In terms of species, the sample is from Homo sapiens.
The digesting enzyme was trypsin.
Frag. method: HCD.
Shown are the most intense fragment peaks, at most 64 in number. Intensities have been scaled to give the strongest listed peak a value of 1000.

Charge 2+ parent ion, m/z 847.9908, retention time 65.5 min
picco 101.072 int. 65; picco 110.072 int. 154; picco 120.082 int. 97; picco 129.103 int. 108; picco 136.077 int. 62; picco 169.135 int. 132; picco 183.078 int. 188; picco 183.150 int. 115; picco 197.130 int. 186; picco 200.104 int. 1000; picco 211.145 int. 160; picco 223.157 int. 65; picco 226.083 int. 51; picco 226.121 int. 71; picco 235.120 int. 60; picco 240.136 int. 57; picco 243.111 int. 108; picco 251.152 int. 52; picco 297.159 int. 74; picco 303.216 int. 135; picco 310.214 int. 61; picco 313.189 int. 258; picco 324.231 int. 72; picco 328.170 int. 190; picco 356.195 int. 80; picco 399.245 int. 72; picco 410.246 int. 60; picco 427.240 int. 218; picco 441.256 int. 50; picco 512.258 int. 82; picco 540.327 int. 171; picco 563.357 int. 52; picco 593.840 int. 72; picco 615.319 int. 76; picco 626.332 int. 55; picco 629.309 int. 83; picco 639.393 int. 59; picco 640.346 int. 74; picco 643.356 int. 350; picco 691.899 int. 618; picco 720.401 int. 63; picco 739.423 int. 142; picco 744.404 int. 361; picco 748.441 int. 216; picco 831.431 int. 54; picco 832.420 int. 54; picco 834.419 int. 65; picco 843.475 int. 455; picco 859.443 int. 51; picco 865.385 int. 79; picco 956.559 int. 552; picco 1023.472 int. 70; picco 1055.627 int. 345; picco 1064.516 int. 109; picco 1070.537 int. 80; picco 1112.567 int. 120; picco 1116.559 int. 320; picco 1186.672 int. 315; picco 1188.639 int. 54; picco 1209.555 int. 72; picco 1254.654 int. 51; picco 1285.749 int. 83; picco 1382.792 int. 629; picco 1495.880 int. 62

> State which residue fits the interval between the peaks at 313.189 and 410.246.
The interval measures 97.057 and matches proline (P), residue mass 97.053.

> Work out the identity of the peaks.
- 303.22: y2 +RK
- 643.36: y5 +PQD
- 744.40: y6 +T
- 843.48: y7 +V
- 956.56: y8 +I
- 1055.63: y9 +V
- 1186.67: y10 +M
- 593.84: y10(2+)
- 1285.75: y11 +V
- 1382.79: y12 +P
- 691.90: y12(2+)
- 1495.88: y13 +L
- 748.44: y13(2+)
- 200.10: b2 +AQ
- 313.19: b3 +L
- 410.25: b4 +P
- 739.42: b7 +VMV
- 129.10: y1-18
- 626.33: y5-17
- 183.08: b2-17
- 169.14: int PV-28
- 183.15: int LP-28
- 197.13: int PV
- 211.15: int LP
- 226.12: int PQ
- 310.21: int LPV
- 328.17: int PVM
- 427.24: int PVMV
- 441.26: int LPVM
- 540.33: int PVMVI
- 639.39: int PVMVIV
- 101.07: imm Q

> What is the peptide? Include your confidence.
1. AQLPVMVIVTPQDRK, probability 0.99

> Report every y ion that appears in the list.
y2, y5, y6, y7, y8, y9, y10, y11, y12 and y13.

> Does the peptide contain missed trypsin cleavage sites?
1, on the C-terminal side of R14.